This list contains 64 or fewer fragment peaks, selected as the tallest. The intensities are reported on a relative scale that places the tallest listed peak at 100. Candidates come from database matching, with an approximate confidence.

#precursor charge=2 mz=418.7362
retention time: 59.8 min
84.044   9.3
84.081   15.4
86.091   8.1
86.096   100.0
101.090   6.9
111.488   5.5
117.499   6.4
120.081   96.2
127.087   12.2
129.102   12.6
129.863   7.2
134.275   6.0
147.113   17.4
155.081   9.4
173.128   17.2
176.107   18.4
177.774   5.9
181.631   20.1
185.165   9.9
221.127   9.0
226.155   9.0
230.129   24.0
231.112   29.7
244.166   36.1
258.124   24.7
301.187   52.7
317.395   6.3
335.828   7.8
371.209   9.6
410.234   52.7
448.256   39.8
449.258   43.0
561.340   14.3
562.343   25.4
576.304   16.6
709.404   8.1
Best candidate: QFIFGPK
How sure: secure, 98%
Modifications: none | Formula: C42H61N9O9 | Calculated monoisotopic mass: 835.4592 Da | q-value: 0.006 | Order not fixed by the main ion series: Q1-F2
Assignments:
84.044   9.3 immonium Q-17
84.081   15.4 immonium K-17
86.091   8.1 none
86.096   100.0 immonium L/I
101.090   6.9 none
111.488   5.5 none
117.499   6.4 none
120.081   96.2 immonium F
127.087   12.2 internal GP-28
129.102   12.6 y1-18
129.863   7.2 none
134.275   6.0 none
147.113   17.4 y1
155.081   9.4 internal GP
173.128   17.2 none
176.107   18.4 none
177.774   5.9 none
181.631   20.1 none
185.165   9.9 none
221.127   9.0 none
226.155   9.0 y2-18
230.129   24.0 none
231.112   29.7 none
244.166   36.1 y2
258.124   24.7 b2-18
301.187   52.7 y3
317.395   6.3 none
335.828   7.8 none
371.209   9.6 b3-18
410.234   52.7 none
448.256   39.8 y4
449.258   43.0 none
561.340   14.3 y5
562.343   25.4 none
576.304   16.6 none
709.404   8.1 none

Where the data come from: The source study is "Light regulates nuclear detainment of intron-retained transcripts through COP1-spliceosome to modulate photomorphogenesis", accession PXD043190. Organism: Arabidopsis thaliana. Recorded for this sample: genotype: DCS3 overexpression (HA tag); treatment: immunoprecipitation bait DCS3 (HA tag). Peptides were generated by digestion with trypsin. Instrument = Orbitrap Fusion; fragmentation = HCD.